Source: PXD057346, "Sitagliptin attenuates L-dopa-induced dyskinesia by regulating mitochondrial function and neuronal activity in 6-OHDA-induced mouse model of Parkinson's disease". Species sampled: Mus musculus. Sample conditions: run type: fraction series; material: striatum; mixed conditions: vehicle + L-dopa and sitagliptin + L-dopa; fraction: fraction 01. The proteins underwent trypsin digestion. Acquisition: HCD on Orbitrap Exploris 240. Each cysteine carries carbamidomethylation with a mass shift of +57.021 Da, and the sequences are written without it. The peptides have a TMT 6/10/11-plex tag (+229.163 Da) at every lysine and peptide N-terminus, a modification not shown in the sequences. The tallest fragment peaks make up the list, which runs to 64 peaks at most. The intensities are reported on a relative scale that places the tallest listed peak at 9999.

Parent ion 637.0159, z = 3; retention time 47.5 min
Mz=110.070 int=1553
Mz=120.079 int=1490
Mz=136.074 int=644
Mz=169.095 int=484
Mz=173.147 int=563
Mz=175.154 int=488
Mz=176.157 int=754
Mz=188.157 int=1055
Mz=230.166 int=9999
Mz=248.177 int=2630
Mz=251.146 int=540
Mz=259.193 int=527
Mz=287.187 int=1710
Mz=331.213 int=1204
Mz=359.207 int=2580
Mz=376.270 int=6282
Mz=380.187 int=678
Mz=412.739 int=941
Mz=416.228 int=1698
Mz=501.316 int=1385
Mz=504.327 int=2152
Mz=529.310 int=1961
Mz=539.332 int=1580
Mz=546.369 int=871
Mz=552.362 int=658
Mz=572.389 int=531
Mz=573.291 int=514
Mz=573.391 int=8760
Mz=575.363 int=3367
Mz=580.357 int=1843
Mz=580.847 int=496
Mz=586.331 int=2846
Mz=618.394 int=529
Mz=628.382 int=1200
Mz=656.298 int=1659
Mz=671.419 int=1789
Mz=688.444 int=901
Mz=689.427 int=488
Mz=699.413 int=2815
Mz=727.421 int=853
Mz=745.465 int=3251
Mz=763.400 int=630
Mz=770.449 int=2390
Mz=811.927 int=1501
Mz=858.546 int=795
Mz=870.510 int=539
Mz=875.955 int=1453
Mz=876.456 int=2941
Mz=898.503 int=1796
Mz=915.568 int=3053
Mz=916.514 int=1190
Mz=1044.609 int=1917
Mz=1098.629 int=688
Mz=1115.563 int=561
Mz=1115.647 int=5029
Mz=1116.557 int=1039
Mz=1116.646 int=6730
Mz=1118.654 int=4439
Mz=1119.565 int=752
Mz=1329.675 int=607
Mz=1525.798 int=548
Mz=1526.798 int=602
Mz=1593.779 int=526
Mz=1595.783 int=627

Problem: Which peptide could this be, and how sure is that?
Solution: GPPVFTQEERYK (0.99)

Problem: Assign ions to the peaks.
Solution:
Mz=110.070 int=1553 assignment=?
Mz=120.079 int=1490 assignment=immonium F
Mz=136.074 int=644 assignment=immonium Y
Mz=169.095 int=484 assignment=?
Mz=173.147 int=563 assignment=?
Mz=175.154 int=488 assignment=?
Mz=176.157 int=754 assignment=?
Mz=188.157 int=1055 assignment=?
Mz=230.166 int=9999 assignment=intact tag
Mz=248.177 int=2630 assignment=?
Mz=251.146 int=540 assignment=?
Mz=259.193 int=527 assignment=a_1
Mz=287.187 int=1710 assignment=b_1
Mz=331.213 int=1204 assignment=?
Mz=359.207 int=2580 assignment=?
Mz=376.270 int=6282 assignment=y_1
Mz=380.187 int=678 assignment=?
Mz=412.739 int=941 assignment=y_4++
Mz=416.228 int=1698 assignment=?
Mz=501.316 int=1385 assignment=?
Mz=504.327 int=2152 assignment=?
Mz=529.310 int=1961 assignment=?
Mz=539.332 int=1580 assignment=y_2
Mz=546.369 int=871 assignment=?
Mz=552.362 int=658 assignment=a_4
Mz=572.389 int=531 assignment=?
Mz=573.291 int=514 assignment=?
Mz=573.391 int=8760 assignment=?
Mz=575.363 int=3367 assignment=?
Mz=580.357 int=1843 assignment=b_4
Mz=580.847 int=496 assignment=?
Mz=586.331 int=2846 assignment=?
Mz=618.394 int=529 assignment=?
Mz=628.382 int=1200 assignment=?
Mz=656.298 int=1659 assignment=?
Mz=671.419 int=1789 assignment=?
Mz=688.444 int=901 assignment=?
Mz=689.427 int=488 assignment=?
Mz=699.413 int=2815 assignment=?
Mz=727.421 int=853 assignment=b_5
Mz=745.465 int=3251 assignment=?
Mz=763.400 int=630 assignment=y_10++
Mz=770.449 int=2390 assignment=?
Mz=811.927 int=1501 assignment=y_11++
Mz=858.546 int=795 assignment=?
Mz=870.510 int=539 assignment=?
Mz=875.955 int=1453 assignment=?
Mz=876.456 int=2941 assignment=?
Mz=898.503 int=1796 assignment=?
Mz=915.568 int=3053 assignment=?
Mz=916.514 int=1190 assignment=?
Mz=1044.609 int=1917 assignment=?
Mz=1098.629 int=688 assignment=?
Mz=1115.563 int=561 assignment=?
Mz=1115.647 int=5029 assignment=?
Mz=1116.557 int=1039 assignment=?
Mz=1116.646 int=6730 assignment=?
Mz=1118.654 int=4439 assignment=?
Mz=1119.565 int=752 assignment=?
Mz=1329.675 int=607 assignment=y_8
Mz=1525.798 int=548 assignment=y_10
Mz=1526.798 int=602 assignment=y_10 13C
Mz=1593.779 int=526 assignment=?
Mz=1595.783 int=627 assignment=?
Probably mixed in: EGLGLAQK, charge 2, m/z 637.39; its peaks: b_2 416.228, y_2 504.327, b_3 529.310, y_3 575.363, b_4 586.331, y_4 688.444, b_5 699.413, y_5 745.465, b_6 770.449, y_6 858.546, b_7 898.503, y_7 915.568